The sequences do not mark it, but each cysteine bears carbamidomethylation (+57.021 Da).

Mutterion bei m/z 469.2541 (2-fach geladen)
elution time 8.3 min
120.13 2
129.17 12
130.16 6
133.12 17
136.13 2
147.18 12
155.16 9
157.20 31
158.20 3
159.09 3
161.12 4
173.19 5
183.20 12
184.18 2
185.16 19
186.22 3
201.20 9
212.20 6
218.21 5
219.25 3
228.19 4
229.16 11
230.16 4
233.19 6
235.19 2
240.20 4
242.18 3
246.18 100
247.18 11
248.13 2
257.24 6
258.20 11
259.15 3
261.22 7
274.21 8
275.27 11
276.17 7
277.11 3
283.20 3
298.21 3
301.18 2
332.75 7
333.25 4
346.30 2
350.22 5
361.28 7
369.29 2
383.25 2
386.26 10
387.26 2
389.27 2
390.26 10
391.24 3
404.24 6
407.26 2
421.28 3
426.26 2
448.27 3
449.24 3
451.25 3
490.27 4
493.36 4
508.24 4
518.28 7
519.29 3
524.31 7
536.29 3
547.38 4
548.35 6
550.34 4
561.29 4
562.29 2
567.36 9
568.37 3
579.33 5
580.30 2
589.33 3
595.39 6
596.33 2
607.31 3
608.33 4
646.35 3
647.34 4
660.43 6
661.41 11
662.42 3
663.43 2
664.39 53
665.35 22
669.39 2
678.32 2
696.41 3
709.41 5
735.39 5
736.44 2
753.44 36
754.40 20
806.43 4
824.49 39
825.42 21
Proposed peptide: IAGTAYDVK (confidence 0.99)
Monoisotopic mass: 936.4916 Da
Bond coverage: 8 of 8
Protein match: Large ribosomal subunit protein eL43 (rpl37ae, A9A5D1)
Protein positions: 61-69
Measured neutral mass: 936.494 Da
Stretches of unproven order: none
Matched peaks: 129.17 is y1-H2O, 136.13 is Y immonium, 147.18 is y1, 157.20 is a2, 185.16 is b2, 228.19 is y2-H2O, 229.16 is y2-NH3, 242.18 is b3, 246.18 is y2, 361.28 is y3, 386.26 is a5, 524.31 is y4, 595.39 is y5, 596.33 is y5 iso1, 664.39 is a7, 696.41 is y6, 735.39 is y7-H2O, 753.44 is y7, 754.40 is y7 iso1, 806.43 is y8-H2O, 824.49 is y8, 825.42 is y8 iso1

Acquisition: Sample source (organism): Nitrosopumilus maritimus SCM1. Recorded for this sample: strain: SCM1; material: whole cells; medium: trace metal clean medium with 1 mM ammonia. Proteins were subjected to digestion with trypsin. The mass spectrometer was Orbitrap Fusion. The fragment scans are low resolution (about ±0.5 m/z).